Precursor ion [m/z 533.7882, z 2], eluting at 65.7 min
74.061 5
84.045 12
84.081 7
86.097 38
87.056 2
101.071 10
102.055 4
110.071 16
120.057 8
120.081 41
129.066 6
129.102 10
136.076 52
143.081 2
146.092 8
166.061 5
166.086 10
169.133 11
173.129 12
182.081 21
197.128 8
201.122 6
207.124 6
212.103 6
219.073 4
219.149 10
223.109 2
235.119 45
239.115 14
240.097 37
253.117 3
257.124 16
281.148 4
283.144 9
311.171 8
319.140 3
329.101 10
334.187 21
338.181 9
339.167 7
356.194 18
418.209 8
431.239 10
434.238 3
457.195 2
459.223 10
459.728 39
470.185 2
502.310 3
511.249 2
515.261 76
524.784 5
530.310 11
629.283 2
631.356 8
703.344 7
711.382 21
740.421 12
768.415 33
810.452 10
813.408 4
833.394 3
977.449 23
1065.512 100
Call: QQVPVPHVY
Estimated probability: 0.99
Elemental formula: C50H75N13O13 | Monoisotopic mass: 1065.5607 Da | Share of listed intensity explained: 53% | Bonds covered: 6 of 8 | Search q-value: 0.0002 | Protein match: MHC class II regulatory factor RFX1 (RFX1, P22670) | Protein positions: 283-291 | Protein's organism: Homo sapiens | Measured neutral mass: 1065.562 Da
Fragment matches: 515.26 = y(4) | 136.08 = Y immonium | 235.12 = internal PH | 240.10 = b(2)-NH3 | 768.42 = b(7)-H2O | 711.38 = y(6) | 182.08 = y(1) | 334.19 = internal VPH | 356.19 = b(3) | 110.07 = H immonium | 257.12 = b(2) | 239.12 = b(2)-H2O | 84.05 = Q-NH3 immonium | 169.13 = internal VP-CO | 530.31 = internal PVPHV | 431.24 = internal PVPH | 101.07 = a(1) | 810.45 = y(7) | 338.18 = b(3)-H2O | 418.21 = y(3) | 631.36 = b(6)-H2O | 197.13 = internal VP | 339.17 = b(3)-NH3 | 207.12 = internal PH-CO | 524.78 = precursor-H2O++ | 281.15 = y(2)

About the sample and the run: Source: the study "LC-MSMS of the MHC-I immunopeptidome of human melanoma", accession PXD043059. Organism: Homo sapiens. Sample details: extract: MHC class I immunoprecipitated peptides. Enzyme: none (no digestion step). Spectra were acquired on orbitrap.